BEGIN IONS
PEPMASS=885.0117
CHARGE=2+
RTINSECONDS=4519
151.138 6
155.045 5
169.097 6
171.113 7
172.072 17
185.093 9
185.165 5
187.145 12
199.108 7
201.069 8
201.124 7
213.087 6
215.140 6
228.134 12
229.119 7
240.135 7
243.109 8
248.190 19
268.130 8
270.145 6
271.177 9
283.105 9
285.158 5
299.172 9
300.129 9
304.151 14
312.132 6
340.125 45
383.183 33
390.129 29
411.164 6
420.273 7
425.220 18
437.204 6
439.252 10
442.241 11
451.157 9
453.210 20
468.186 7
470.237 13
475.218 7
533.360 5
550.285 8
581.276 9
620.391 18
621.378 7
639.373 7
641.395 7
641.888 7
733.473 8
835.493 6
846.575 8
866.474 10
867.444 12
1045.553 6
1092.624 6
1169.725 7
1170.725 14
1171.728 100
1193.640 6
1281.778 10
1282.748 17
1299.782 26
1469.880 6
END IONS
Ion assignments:
  151.138 y1
  155.045 b2-NH3
  169.097 internal-AP
  171.113 internal-GI
  172.072 b2
  185.093 internal-PD-CO
  187.145 internal-LT-CO
  201.124 internal-IS
  213.087 internal-PD
  215.140 internal-LT
  228.134 internal-GGI
  229.119 internal-DL
  243.109 b3
  248.190 y2
  270.145 internal-TAP
  283.105 b4-NH3
  299.172 internal-GIQ
  300.129 b4
  340.125 b5-NH3
  420.273 y4
  439.252 internal-PDLL
  442.241 a6
  453.210 b6-NH3
  470.237 b6
  533.360 y5
  581.276 b7-NH3
  620.391 y6
  639.373 internal-PDLLIS
  641.395 y12-H2O++
  641.888 y12-NH3++
  733.473 y7
  846.575 y8
  1171.728 y11
  1281.778 y12-H2O
  1282.748 y12-NH3
  1299.782 y12
  1469.880 y14
Candidates, best first:
#1 GNAGGIQPDLLISLTAPK(+4.03) (98%)
Monoisotopic mass: 1768.0033 Da; Precursor mass error: +3.2 ppm; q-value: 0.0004; From protein: NAD(P)H-hydrate epimerase (NAXE, Q8NCW5); Position in protein: 228-245; Organism: Homo sapiens; Measured neutral mass: 1768.009 Da; Order not shown by the fragments: G1-N2, G5-I6, P8-L10, T15-A16

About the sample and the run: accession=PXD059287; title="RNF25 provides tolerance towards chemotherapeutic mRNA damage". Species: Homo sapiens. The enzyme used for digestion was trypsin. Setup: Q Exactive Plus, HCD.